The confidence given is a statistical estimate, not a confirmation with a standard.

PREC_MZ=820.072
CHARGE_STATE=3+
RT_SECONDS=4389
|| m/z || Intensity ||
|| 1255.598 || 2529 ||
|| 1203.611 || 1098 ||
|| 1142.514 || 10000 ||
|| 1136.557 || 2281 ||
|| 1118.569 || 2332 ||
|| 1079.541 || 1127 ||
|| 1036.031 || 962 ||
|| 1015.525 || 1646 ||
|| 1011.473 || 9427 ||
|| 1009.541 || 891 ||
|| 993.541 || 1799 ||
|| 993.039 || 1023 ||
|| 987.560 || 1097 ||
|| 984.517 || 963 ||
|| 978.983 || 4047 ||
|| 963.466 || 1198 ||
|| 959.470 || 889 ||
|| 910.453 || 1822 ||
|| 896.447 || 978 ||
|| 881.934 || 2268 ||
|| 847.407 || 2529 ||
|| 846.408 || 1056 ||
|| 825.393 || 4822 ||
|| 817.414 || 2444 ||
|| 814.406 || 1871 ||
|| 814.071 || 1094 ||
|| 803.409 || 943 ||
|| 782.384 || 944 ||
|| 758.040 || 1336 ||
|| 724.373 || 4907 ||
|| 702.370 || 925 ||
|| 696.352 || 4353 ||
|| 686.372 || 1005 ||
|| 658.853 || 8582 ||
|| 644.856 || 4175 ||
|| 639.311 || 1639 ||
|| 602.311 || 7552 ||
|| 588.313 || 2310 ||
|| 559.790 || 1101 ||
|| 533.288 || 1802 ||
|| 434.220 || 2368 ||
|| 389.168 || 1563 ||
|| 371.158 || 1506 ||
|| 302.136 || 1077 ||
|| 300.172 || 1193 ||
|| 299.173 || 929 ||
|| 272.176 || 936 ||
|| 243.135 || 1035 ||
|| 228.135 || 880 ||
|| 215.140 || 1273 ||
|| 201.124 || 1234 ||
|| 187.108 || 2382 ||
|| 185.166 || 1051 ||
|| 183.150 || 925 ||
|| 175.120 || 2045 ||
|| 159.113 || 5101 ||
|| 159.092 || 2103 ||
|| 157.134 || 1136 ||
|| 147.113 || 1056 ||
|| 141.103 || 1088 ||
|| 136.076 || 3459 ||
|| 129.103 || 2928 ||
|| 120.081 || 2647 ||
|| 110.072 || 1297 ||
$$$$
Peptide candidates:
#1 SVDSIHKELGHIMWEYVGMAR, high
Elemental formula: C109H168N30O31S2
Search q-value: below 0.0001
Neutral mass: 2457.194 Da
Identified fragments:
110.072 → imm H
136.076 → imm Y
159.092 → imm W
159.113 → a2+
175.120 → y1+
187.108 → b2+
201.124 → internal SI
215.140 → internal EL-CO
243.135 → internal EL
302.136 → b3+
371.158 → b4-H2O+
389.168 → b4+
434.220 → y4+
533.288 → y5+
602.311 → b11++
639.311 → b6+
658.853 → b12++
696.352 → y6+
724.373 → b13++
758.040 → y19+++
814.071 → parent-H2O+++
814.406 → parent-H2O+++ 13C
817.414 → b14++
825.393 → y7+
846.408 → y14++
881.934 → b15++
896.447 → b8+
910.453 → y15++
963.466 → b16++
978.983 → y16++
1009.541 → b9+
1011.473 → y8+
1136.557 → y19++
1142.514 → y9+
1203.611 → b11+
1255.598 → y10+

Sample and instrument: The sample: organism: mouse cecal microbiota; treatment: 100% U-13C glucose labelling; medium: deoxygenated M9 medium with 0.3 g/L sodium thioglycolate; setting: anaerobic incubation. The digestion used trypsin. Peptides were fragmented with HCD and the spectra were recorded on Orbitrap Fusion Lumos.